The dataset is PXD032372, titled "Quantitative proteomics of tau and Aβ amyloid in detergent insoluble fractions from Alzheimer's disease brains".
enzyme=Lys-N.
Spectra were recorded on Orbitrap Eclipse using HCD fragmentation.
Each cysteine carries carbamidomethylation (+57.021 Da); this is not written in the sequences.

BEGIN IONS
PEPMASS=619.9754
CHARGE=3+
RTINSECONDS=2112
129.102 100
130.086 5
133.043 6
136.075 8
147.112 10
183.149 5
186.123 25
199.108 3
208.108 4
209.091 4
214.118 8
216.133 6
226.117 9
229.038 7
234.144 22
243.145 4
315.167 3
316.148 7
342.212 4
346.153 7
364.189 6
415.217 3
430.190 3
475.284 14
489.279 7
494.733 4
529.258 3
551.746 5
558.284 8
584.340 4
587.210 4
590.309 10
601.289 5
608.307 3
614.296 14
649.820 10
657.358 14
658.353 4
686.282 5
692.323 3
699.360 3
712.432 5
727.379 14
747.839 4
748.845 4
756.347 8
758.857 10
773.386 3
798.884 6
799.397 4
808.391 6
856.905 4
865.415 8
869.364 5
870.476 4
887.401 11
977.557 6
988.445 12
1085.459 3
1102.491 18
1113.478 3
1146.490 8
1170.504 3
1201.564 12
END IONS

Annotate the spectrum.
147.112 y1, 234.144 y2, 475.284 y5, 590.309 y6, 727.379 y7, 364.189 y7++, 887.401 y8, 988.445 y9, 494.733 y9++, 1102.491 y10, 551.746 y10++, 1201.564 y11, 601.289 y11++, 758.857 y14++, 808.391 y15++, 865.415 y16++, 243.145 b2, 342.212 b3, 558.284 b5, 657.358 b6, 870.476 b8, 692.323 b12++, 756.347 b14++, 129.102 y1-H2O, 130.086 y1-NH3, 216.133 y2-H2O, 1085.459 y10-NH3, 799.397 y15-H2O++, 856.905 y16-NH3++, 226.117 b2-NH3, 747.839 b14-NH3++, 614.296 precursor-NH3+++, 186.123 internal NV-CO, 214.118 internal NV, 315.167 internal NVT, 316.148 internal VTD, 415.217 internal VTDV, 430.190 internal NVTD, 133.043 imm. C(cam)

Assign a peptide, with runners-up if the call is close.
1) KNVTDVVNTCHDAGISK [almost certain]

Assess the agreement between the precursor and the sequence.
Computed m/z 619.9756, giving -0.4 ppm error.

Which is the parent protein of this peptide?
RNA-splicing ligase RtcB homolog (RTCB, Q9Y3I0), residues 476 to 492.

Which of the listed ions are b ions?
b2, b3, b5, b6, b8, b12 and b14.

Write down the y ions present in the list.
y1, y2, y5, y6, y7, y8, y9, y10, y11, y14, y15 and y16.